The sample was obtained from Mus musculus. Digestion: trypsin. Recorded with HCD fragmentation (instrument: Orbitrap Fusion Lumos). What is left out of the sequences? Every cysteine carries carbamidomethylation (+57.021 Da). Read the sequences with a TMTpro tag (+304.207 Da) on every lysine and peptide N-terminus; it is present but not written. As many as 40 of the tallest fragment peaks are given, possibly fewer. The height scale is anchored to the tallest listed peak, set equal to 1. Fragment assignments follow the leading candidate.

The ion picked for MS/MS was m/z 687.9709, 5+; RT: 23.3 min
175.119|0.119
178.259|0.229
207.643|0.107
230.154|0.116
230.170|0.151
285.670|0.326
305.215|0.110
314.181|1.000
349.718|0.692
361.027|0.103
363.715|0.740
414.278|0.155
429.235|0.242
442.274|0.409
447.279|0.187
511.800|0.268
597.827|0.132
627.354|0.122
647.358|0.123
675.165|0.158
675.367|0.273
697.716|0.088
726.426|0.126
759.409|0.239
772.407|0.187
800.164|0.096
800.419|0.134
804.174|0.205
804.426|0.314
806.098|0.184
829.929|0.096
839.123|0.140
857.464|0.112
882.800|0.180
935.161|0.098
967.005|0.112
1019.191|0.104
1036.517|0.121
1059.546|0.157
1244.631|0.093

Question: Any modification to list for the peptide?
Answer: Yes, the peptide carries oxidation on M8.

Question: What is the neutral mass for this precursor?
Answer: That works out to 3434.818 Da: (m/z − 1.00728) × 5.

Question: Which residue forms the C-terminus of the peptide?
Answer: R, arginine.

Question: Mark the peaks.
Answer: y(1) = 175.119, y(5)++ = 447.279, y(6)++ = 511.800, y(8)++ = 597.827, y(9)++ = 647.358, y(11)++ = 772.407, y(13)+++ = 697.716, y(15)+++ = 759.409, b(1) = 442.274, b(2)++ = 285.670, b(3) = 627.354, b(3)++ = 314.181, b(4) = 726.426, b(4)++ = 363.715, b(5) = 857.464, b(5)++ = 429.235, a(1) = 414.278, precursor-CH4SO^5 = 675.165, tag ion = 305.215, precursor-CH4SO^5 iso1 = 675.367

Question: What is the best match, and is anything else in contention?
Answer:
1. HQGVMVGM[+15.9949]GQKDSYVGDEAQSKR (confidence 0.90)